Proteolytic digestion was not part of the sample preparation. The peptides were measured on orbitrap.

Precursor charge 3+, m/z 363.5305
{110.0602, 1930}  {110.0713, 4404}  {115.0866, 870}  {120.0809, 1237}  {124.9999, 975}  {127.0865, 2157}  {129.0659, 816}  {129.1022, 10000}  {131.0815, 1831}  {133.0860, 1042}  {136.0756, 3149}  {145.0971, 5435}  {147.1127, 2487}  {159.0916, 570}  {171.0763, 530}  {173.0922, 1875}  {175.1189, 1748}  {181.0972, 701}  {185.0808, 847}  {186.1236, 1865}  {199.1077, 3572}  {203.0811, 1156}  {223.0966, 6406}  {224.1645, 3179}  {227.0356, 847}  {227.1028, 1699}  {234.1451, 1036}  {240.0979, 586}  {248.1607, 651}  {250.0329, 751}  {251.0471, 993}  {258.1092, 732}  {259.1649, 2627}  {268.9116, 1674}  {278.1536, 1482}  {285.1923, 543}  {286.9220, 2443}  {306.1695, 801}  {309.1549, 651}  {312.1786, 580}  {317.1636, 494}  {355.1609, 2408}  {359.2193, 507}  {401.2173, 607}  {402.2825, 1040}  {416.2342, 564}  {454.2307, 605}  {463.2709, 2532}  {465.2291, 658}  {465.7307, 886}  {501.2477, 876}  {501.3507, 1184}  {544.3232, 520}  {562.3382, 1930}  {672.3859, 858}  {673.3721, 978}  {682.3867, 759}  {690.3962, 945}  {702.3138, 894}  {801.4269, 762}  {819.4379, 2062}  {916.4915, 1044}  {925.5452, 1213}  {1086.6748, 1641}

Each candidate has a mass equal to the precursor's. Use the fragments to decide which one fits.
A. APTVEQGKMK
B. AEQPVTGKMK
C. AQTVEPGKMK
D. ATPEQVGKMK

(D)
A count of matched b and y ions gives 4 for A, 3 for B, 3 for C and 8 for D.

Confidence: 99%
Identified fragments: 129.1022 is y1-H2O; 145.0971 is a2; 147.1127 is y1; 173.0922 is b2; 278.1536 is y2; 285.1923 is internal-VGK; 306.1695 is y8^3; 317.1636 is internal-GKM; 355.1609 is internal-PEQ; 401.2173 is y7-H2O^2; 416.2342 is internal-VGKM; 454.2307 is internal-PEQV; 463.2709 is y4; 562.3382 is y5; 673.3721 is y6-NH3; 690.3962 is y6; 801.4269 is y7-H2O; 819.4379 is y7; 916.4915 is y8